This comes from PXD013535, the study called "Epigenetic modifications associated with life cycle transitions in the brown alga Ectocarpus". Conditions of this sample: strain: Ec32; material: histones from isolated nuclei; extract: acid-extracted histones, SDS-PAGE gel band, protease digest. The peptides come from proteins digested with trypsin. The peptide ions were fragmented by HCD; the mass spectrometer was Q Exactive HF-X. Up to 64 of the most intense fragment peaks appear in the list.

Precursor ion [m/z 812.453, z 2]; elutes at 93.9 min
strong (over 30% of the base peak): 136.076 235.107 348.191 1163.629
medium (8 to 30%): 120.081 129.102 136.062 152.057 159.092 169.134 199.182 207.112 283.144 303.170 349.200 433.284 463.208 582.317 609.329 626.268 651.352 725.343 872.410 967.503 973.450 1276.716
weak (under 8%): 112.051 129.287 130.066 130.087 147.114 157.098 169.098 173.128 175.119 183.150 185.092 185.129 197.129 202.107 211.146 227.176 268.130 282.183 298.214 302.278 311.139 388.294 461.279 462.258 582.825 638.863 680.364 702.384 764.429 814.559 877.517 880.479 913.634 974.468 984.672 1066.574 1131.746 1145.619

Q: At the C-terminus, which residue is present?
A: K, lysine.

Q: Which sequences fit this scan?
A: YALLPVSSLAFLSDK (confidence 99%)

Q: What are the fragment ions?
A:
ion	m/z
immonium F	120.08
y1-H2O	129.10
y1-NH3	130.09
immonium Y	136.08
y1	147.11
int. PV-CO	169.13
int. LP-CO	183.15
int. AL	185.13
int. PV	197.13
int. LL-CO	199.18
a2	207.11
int. LP	211.15
int. LL	227.18
b2	235.11
int. ALL	298.21
b3	348.19
a4	433.28
b4	461.28
y4	462.26
y11^2	582.32
y5	609.33
y12^2	638.86
y6	680.36
y8	880.48
y9	967.50
y10	1066.57
y11-H2O	1145.62
y11	1163.63
y12	1276.72

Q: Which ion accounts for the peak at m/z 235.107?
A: The identity of the m/z 235.107 peak is b2: the first 2 residues (YA), charge 1+.

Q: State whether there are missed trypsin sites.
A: There are none.

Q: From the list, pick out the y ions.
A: y1, y4, y5, y6, y8, y9, y10, y11 and y12.